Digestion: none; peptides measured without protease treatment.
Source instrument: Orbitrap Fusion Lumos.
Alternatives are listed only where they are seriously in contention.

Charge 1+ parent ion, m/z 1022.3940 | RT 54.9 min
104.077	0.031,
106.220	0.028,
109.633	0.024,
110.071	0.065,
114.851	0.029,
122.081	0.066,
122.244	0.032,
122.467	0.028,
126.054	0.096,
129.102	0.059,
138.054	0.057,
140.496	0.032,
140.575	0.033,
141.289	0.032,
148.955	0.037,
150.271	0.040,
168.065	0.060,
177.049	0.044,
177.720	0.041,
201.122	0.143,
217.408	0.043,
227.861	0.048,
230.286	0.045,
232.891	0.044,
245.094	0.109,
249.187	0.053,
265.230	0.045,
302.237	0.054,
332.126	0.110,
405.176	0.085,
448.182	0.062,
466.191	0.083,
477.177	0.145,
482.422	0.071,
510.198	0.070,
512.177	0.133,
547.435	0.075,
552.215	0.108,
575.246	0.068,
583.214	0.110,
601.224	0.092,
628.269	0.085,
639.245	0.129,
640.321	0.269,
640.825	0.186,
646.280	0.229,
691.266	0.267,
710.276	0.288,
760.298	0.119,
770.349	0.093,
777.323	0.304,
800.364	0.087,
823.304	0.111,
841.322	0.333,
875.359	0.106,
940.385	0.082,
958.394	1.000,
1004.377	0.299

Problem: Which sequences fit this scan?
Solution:
1. M[Oxidation]PSYGSAMY	near certain, 99%

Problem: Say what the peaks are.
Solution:
m/z 691.266: y6+
m/z 875.359: y8+
m/z 245.094: b2+
m/z 332.126: b3+
m/z 552.215: b5+
m/z 639.245: b6+
m/z 710.276: b7+
m/z 841.322: b8+
m/z 510.198: y5-H2O+
m/z 760.298: y7-H2O+
m/z 477.177: b4-H2O+
m/z 575.246: b6-CH4SO+
m/z 646.280: b7-CH4SO+
m/z 777.323: b8-CH4SO+
m/z 823.304: b8-H2O+
m/z 958.394: p-CH4SO+
m/z 1004.377: p-H2O+
m/z 405.176: int(PSYG)

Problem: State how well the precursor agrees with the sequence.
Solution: m/z (calc) = 1022.3958; error = -1.7 ppm.